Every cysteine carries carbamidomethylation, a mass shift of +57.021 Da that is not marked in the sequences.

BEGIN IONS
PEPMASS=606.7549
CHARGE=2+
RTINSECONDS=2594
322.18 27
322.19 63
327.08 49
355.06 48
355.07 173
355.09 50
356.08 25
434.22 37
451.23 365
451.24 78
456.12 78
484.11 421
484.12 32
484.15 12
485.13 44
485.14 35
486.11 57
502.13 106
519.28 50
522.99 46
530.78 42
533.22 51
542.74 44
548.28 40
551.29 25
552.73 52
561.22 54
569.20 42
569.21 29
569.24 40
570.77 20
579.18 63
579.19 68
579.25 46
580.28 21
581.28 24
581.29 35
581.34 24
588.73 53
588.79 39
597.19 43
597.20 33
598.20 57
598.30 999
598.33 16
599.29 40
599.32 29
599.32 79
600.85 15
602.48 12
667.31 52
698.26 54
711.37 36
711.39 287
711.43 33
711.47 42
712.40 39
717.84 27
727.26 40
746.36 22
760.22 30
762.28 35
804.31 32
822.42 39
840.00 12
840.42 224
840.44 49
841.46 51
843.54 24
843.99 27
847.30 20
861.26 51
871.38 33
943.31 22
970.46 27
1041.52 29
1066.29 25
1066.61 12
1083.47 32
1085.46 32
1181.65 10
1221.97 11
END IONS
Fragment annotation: [(322.19, "y2"), (451.23, "y3"), (598.30, "y4"), (711.39, "y5"), (840.42, "y6"), (1083.47, "y7"), (502.13, "b3"), (762.28, "b5"), (580.28, "y4-H2O"), (822.42, "y6-H2O"), (533.22, "y7-H2O++"), (355.07, "b2-H2O"), (484.11, "b3-H2O"), (597.20, "b4-H2O")]
Top candidate: EY[+79.9663]ELFEFR 99%
Modifications: phosphorylation on Y2 | Chemical formula: C54H74N11O19P | Monoisotopic mass: 1211.4900 Da | Error: +4.3 ppm | Backbone bonds with an ion: 6 of 7 | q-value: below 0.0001 | Source protein: Vacuolar protein sorting-associated protein 45 (VPS45, Q9NRW7) | Protein positions: 198-205 | Observed mass: 1211.495 Da | Order not fixed by the main ion series: F7-R8

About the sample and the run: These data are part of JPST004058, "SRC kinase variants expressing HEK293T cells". Species: Homo sapiens. Sample conditions: strain: HEK293T; material: cell lysate; extract: TiO2 phosphopeptide enrichment. The peptides come from proteins digested with trypsin.